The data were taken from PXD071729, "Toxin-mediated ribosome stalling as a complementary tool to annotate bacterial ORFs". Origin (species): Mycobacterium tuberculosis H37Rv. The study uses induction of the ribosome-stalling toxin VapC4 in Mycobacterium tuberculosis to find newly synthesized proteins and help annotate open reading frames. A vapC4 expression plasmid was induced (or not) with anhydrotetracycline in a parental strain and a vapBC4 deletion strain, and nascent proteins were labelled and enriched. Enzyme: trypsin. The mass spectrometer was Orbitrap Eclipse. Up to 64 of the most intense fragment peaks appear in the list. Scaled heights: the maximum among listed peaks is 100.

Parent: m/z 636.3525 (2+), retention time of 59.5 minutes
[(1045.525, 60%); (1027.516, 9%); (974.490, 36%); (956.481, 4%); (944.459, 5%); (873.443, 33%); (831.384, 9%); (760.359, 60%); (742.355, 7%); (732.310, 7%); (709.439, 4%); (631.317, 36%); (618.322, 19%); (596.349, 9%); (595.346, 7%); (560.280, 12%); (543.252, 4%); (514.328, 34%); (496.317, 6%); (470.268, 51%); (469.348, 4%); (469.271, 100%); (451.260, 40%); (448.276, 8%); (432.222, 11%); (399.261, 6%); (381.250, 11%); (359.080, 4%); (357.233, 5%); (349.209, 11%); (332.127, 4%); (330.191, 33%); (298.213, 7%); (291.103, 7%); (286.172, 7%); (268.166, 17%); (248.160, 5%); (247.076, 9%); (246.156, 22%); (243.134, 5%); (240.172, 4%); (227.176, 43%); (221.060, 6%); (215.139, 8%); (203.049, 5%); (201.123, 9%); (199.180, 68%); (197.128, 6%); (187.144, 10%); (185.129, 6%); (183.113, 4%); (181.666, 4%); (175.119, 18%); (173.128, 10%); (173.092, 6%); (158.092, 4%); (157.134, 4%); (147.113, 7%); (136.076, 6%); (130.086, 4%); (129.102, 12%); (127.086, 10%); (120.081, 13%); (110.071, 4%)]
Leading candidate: LLATIEAQGEAR
Certainty: secure, 99%
Lower-ranked matches: n/a
Mods: none
Formula: C54H94N16O19
Theoretical neutral mass: 1270.6881 Da
Backbone bonds with an ion: 9 of 11
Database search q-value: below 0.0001
Source protein: Conserved protein (Rv2327, P71885)
Residues: 50-61
Species: Mycobacterium tuberculosis
Measured neutral mass: 1270.690 Da
Order taken from the database: G9-E10
Marked peaks: a2 (199.180), y10 (1045.525), y7 (760.359), b2 (227.176), y9 (974.490), y6 (631.317), y8 (873.443), y2 (246.156), y1 (175.119), y5 (560.280), b4-H2O (381.250), y4 (432.222), int. TI-CO (187.144), y10-H2O (1027.516), int. TI (215.139), y7-H2O (742.355), b3 (298.213), int. TI-H2O (197.128), int. LA (185.129), b4 (399.261), int. AT (173.092), int. IE (243.134), y1-NH3 (158.092), int. LA-CO (157.134), y5-NH3 (543.252), y9-H2O (956.481)